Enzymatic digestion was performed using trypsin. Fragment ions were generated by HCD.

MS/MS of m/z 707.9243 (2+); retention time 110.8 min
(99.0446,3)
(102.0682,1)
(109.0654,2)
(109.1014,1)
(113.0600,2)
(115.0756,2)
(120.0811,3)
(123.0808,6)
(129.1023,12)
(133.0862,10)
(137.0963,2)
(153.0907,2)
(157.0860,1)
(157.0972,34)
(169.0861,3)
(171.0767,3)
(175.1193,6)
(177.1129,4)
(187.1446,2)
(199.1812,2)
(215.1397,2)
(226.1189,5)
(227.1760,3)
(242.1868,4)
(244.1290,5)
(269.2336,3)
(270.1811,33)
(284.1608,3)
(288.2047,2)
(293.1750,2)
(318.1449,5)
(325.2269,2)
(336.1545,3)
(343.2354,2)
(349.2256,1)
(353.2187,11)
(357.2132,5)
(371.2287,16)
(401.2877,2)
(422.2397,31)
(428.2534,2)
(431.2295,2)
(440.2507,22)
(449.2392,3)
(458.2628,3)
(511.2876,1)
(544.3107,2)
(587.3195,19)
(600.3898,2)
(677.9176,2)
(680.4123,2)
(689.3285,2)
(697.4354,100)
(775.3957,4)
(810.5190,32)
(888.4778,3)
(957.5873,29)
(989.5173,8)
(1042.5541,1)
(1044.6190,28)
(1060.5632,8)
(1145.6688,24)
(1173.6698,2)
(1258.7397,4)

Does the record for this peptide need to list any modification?
Yes. Mods: carbamylation on the N-terminus.

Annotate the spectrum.
175.1193 [y1]; 288.2047 [y2]; 401.2877 [y3]; 697.4354 [y6]; 349.2256 [y6^2]; 810.5190 [y7]; 957.5873 [y8]; 1044.6190 [y9]; 1145.6688 [y10]; 157.0972 [b1]; 270.1811 [b2]; 371.2287 [b3]; 458.2628 [b4]; 680.4123 [y6-17]; 353.2187 [b3-18]; 440.2507 [b4-18]; 587.3195 [b5-18]; 129.1023 [a1]; 242.1868 [a2]; 343.2354 [a3]; 187.1446 [int LT-28]; 199.1812 [int LL-28]; 215.1397 [int LT]; 227.1760 [int LL]; 318.1449 [int TSF-18]; 336.1545 [int TSF]; 449.2392 [int LTSF]; 120.0811 [immonium F]

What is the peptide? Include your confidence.
- [Carbamyl]-LLTSFLPAQLLR, probability 0.99

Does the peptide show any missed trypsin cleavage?
Missed cleavages: none.

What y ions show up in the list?
y1, y2, y3, y6, y7, y8, y9 and y10.

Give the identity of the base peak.
m/z 697.4354 is identified as y6, representing the last 6 residues (PAQLLR), charge 1+.